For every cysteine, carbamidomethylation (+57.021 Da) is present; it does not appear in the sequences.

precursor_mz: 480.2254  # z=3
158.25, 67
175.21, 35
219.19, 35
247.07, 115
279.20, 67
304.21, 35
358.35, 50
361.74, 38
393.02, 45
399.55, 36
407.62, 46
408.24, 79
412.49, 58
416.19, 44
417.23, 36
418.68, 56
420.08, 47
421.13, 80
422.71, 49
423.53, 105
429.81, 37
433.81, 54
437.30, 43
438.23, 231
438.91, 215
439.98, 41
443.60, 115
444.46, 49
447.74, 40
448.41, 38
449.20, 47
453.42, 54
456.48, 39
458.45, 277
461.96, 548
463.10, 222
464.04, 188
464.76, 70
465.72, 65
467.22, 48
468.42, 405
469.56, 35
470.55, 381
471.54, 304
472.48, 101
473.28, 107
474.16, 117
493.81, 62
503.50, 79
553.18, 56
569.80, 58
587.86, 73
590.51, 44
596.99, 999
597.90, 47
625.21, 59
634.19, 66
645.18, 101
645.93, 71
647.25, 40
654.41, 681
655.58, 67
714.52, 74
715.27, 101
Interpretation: MIRNSS[+79.9663]FYNVK, unlikely, 25% / MIRNS[+79.9663]SFYNVK, unlikely, 10% / MIRNSSFY[+79.9663]NVK, unlikely, 5% / none of these, possible, 60%
Too few site-determining ions to place the modification firmly.
Measured neutral mass: 1437.654 Da
Labelled peaks under the best match: 458.45 = b7^2, 654.41 = y10^2

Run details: Organism of origin: Mus musculus. Sample conditions: strain: JAWS II; extract: TiO2 phosphopeptide enrichment. These spectra were measured on LTQ Orbitrap Elite. Expect fragment mass errors of up to 0.5 m/z.